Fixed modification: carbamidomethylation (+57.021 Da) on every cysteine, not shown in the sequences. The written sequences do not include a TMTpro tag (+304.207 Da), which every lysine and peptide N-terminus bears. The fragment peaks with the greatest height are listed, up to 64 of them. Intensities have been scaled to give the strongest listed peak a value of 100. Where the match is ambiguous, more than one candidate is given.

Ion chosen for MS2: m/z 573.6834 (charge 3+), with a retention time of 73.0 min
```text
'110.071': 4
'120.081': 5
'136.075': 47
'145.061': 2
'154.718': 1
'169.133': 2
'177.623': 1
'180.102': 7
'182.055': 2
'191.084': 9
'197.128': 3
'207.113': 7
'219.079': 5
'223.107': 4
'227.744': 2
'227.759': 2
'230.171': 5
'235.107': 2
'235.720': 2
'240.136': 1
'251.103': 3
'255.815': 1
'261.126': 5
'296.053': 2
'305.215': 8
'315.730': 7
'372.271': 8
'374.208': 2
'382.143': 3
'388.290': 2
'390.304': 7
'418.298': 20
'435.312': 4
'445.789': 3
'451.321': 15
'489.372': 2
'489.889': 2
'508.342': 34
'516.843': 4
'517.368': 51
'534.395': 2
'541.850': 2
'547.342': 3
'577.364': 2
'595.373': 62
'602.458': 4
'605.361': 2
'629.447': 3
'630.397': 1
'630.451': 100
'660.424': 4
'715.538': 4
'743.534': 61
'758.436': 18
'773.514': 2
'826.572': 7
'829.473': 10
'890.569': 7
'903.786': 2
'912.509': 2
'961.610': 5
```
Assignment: IVLLM(ox)AYSGK
Confidence: near certain
Could also be: none
Modifications: oxidation on M5
Precursor error: -0.8 ppm
Cleavages seen: 9 of 9
Protein match: Pseudouridylate synthase 1 homolog (PUS1, Q9Y606)
Organism: Homo sapiens
Residues the ladder does not order: none
Peak assignments:
```text
'110.071': 4 ?
'120.081': 5 ?
'136.075': 47 imm. Y
'145.061': 2 internal SG
'154.718': 1 ?
'169.133': 2 ?
'177.623': 1 ?
'180.102': 7 ?
'182.055': 2 ?
'191.084': 9 internal M(ox)A-28
'197.128': 3 ?
'207.113': 7 internal AY-28
'219.079': 5 internal M(ox)A
'223.107': 4 internal YS-28
'227.744': 2 ?
'227.759': 2 ?
'230.171': 5 ?
'235.107': 2 internal AY
'235.720': 2 ?
'240.136': 1 ?
'251.103': 3 internal YS
'255.815': 1 ?
'261.126': 5 internal LM(ox)
'296.053': 2 ?
'305.215': 8 tag ion
'315.730': 7 ?
'372.271': 8 ?
'374.208': 2 internal LLM(ox)
'382.143': 3 internal M(ox)AY
'388.290': 2 ?
'390.304': 7 a_1
'418.298': 20 b_1
'435.312': 4 ?
'445.789': 3 ?
'451.321': 15 y_1
'489.372': 2 a_2
'489.889': 2 ?
'508.342': 34 y_2
'516.843': 4 ?
'517.368': 51 b_2
'534.395': 2 ?
'541.850': 2 ?
'547.342': 3 ?
'577.364': 2 y_3-18
'595.373': 62 y_3
'602.458': 4 a_3
'605.361': 2 ?
'629.447': 3 ?
'630.397': 1 ?
'630.451': 100 b_3
'660.424': 4 ?
'715.538': 4 a_4
'743.534': 61 b_4
'758.436': 18 y_4
'773.514': 2 ?
'826.572': 7 b_5-64
'829.473': 10 y_5
'890.569': 7 b_5
'903.786': 2 ?
'912.509': 2 y_6-64
'961.610': 5 b_6
```

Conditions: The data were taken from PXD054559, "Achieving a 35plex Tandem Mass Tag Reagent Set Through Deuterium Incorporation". The sample comes from Homo sapiens. Conditions of this sample: material: cells. The digestion used trypsin. Note that fragmentation was by HCD.